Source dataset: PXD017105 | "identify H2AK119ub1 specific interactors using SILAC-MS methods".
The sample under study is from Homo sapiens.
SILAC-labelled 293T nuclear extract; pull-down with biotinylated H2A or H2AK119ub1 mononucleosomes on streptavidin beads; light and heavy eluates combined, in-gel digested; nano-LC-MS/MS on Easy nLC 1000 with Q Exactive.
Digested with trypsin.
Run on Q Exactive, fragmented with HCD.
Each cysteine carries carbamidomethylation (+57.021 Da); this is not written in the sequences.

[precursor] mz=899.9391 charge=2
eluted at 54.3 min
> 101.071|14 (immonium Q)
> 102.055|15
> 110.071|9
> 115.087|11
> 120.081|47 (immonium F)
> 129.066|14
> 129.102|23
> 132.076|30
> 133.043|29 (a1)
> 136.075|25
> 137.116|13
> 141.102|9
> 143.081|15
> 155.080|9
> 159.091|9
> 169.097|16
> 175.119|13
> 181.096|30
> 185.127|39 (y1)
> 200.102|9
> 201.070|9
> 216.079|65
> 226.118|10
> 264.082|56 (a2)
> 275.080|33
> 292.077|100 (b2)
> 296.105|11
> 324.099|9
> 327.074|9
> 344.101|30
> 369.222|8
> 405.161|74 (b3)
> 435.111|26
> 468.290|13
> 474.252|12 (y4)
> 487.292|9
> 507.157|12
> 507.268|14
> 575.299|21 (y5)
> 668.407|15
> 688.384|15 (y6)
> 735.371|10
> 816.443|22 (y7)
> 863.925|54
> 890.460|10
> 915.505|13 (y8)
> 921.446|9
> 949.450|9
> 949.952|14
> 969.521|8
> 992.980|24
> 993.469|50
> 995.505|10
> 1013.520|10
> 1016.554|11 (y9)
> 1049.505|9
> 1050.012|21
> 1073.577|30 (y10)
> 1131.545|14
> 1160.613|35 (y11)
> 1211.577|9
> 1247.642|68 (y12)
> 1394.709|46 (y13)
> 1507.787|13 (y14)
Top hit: CMLFSSGTVQLTTTSR[Label:13C(6)15N(4)]
Probability: 99%
Mods: a heavy SILAC label on R16 | Chemical formula: C68[13C]6H125N17[15N]4O26S2 | Monoisotopic mass: 1797.8629 Da | Mass error: +0.4 ppm | Explained intensity: 45% | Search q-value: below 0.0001 | Species: Homo sapiens | Residues whose order the peaks leave open: C1-M2, T13-S15